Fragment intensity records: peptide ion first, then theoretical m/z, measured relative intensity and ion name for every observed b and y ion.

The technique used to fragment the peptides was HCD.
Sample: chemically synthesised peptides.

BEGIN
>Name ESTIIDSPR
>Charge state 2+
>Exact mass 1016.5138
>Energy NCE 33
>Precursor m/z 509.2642
Peak	m/z	I(rel) [%]	annotation
1	175.119	8	y_1
2	217.082	4	b_2
3	272.172	8	y_2
4	294.161	1	y_5 2+
5	318.130	5	b_3
6	350.703	1	y_6 2+
7	359.204	43	y_3
8	431.214	1	b_4
9	474.231	57	y_4
10	587.315	100	y_5
11	700.399	25	y_6
12	801.446	15	y_7
13	888.479	3	y_8
END

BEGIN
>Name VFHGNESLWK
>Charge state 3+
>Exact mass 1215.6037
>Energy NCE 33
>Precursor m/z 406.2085
Peak	m/z	I(rel) [%]	annotation
1	147.113	58	y_1
2	192.605	3	b_3 2+
3	223.642	2	y_3 2+
4	247.144	1	b_2
5	278.137	1	b_5 2+
6	333.192	100	y_2
7	342.659	2	b_6 2+
8	384.203	19	b_3
9	441.224	10	b_4
10	446.276	24	y_3
11	485.741	37	y_8 2+
12	533.308	25	y_4
13	555.267	17	b_5
14	559.275	7	y_9 2+
15	662.351	4	y_5
16	684.310	10	b_6
17	771.342	4	b_7
18	776.394	2	y_6
19	833.415	27	y_7
20	970.474	1	y_8
END

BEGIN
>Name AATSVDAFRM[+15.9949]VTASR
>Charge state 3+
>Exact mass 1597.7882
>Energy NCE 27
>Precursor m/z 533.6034
Peak	m/z	I(rel) [%]	annotation
1	143.081	20	b_2
2	175.119	3	y_1
3	244.129	8	b_3
4	418.724	2	y_7 2+
5	434.236	6	y_4
6	492.258	10	y_8 2+
7	527.777	22	y_9 2+
8	533.304	40	y_5
9	585.290	66	y_10 2+
10	634.824	58	y_11 2+
11	669.330	4	b_13 2+
12	678.340	77	y_12 2+
13	680.340	2	y_6
14	728.864	100	y_13 2+
15	764.383	9	y_14 2+
END